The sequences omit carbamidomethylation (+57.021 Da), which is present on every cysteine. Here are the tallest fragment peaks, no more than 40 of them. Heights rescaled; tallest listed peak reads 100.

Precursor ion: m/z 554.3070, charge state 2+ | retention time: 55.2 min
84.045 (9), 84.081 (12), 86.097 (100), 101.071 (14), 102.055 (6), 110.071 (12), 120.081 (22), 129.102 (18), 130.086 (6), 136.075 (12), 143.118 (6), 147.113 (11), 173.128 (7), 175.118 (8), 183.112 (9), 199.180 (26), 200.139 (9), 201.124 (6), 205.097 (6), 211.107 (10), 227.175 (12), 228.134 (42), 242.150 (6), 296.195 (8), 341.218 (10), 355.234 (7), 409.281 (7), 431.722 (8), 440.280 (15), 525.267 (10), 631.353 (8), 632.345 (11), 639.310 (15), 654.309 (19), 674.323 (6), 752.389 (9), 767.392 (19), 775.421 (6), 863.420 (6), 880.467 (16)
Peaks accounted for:
imm E-H2O 84.045
imm K-NH3 84.081
imm L/I 86.097
imm Q 101.071
imm E 102.055
y1-H2O 129.102
y1-NH3 130.086
imm Y 136.075
y1 147.113
LL-CO internal 199.180
a2 200.139
b2-NH3 211.107
LL internal 227.175
b2 228.134
b3 341.218
y4 525.267
y5 654.309
y6 767.392
Top candidate: LNLLEYQSK, probability 99%
Mods: none
Formula: C50H82N12O16
Error: +2.0 ppm
Explained intensity: 63%
Cleavages seen: 5 of 8
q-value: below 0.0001
Species: Nasonia vitripennis
Precursor neutral mass: 1106.599 Da

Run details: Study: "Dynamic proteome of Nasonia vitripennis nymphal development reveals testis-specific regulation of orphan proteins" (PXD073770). Sample organism: Nasonia vitripennis. Proteolysis: trypsin. Instrument of acquisition: Q Exactive HF.